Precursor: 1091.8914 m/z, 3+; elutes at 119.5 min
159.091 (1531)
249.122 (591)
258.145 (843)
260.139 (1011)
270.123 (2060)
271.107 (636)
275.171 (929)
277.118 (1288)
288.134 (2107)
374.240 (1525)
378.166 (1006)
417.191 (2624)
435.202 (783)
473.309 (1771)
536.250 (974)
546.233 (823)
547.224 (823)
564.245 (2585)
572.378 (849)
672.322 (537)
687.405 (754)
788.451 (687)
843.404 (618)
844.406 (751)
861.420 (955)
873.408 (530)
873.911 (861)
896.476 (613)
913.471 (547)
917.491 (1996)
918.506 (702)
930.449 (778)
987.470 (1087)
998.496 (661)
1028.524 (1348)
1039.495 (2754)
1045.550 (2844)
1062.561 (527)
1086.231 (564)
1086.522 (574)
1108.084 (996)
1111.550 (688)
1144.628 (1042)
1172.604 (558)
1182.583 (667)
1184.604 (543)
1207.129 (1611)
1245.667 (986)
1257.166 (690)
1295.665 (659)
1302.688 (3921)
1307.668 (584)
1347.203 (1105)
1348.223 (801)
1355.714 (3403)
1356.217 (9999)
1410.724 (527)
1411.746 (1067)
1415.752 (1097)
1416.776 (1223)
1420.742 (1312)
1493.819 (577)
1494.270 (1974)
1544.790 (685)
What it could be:
1. WTFEPTVAQGDKVGGGDIIGTVQETDVVVQK	99%
Modifications: none; Calculated monoisotopic mass: 3272.6565 Da; Precursor error: -1.3 ppm; Share of listed intensity explained: 69%; Bond coverage: 16 of 30; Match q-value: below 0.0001; Source protein: V-type ATP synthase alpha chain (atpA, A0AA41K8W6); Residues: 118-148; Species: Enterocloster citroniae; Order not fixed by the main ion series: W1-T2, P5-V7, A8-D17, Q30-K31
Explained peaks:
1356.217	y27^2 iso1
1302.688	y12
1355.714	y27^2
1045.550	y9
417.191	b3-H2O
564.245	b4
288.134	b2
270.123	b2-H2O
917.491	y8
473.309	y4
1207.129	y24^2
159.091	immonium W
374.240	y3
1028.524	y9-NH3
277.118	int. FE
1347.203	y27-NH3^2
1144.628	y10
260.139	a2
378.166	int. TFE
1245.667	y11
536.250	a4
861.420	b7
275.171	y2
873.911	b17^2 iso1
572.378	y5
258.145	y2-NH3
546.233	b4-H2O
435.202	b3
687.405	y6
788.451	y7
843.404	b7-H2O
249.122	int. TF
672.322	b12-NH3^2
873.408	b17^2

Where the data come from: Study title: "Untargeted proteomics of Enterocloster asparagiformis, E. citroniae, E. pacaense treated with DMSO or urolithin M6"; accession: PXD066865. Conditions of this sample: material: cell lysate; treatment: vehicle (DMSO); time: 4 h. Enzyme: trypsin. The instrument used was Orbitrap Fusion.